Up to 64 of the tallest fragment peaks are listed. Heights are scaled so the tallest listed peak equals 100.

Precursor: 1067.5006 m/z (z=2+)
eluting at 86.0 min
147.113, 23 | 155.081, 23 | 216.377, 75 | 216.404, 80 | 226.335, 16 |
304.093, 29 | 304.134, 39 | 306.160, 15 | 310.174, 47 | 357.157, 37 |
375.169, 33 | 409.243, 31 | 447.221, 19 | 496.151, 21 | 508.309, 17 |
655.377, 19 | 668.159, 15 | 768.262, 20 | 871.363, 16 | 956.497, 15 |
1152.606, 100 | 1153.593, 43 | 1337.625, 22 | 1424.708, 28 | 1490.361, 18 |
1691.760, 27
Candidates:
- LTC[+57.0215]YGDSGQPVDWFVVYK: confident, 99%
Modified residues: carbamidomethylation on C3 | Error: -0.5 ppm | Intensity explained: 45% | From protein: Deoxyribonuclease-2-alpha (DNASE2, P56541) | Termini: one end was not made by the enzyme | Order not shown by the fragments: L1-C3, Y4-D6, S7-Q9, P10-V11, D12-W13
Peak identities: y1 = 147.11, y2 = 310.17, b3-18 = 357.16, b3 = 375.17, y3 = 409.24, internal-C[+57.0215]YGD = 496.15, y4 = 508.31, y5 = 655.38, y7 = 956.50, y9 = 1152.61, y12 = 1424.71

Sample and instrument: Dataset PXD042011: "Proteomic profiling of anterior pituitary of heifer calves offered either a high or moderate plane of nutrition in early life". Sample species: Bos taurus. Sample conditions: material: anterior pituitary; time: 21 weeks of age. Protease: trypsin. For these measurements the instrument was Q Exactive HF and fragmentation was done by HCD.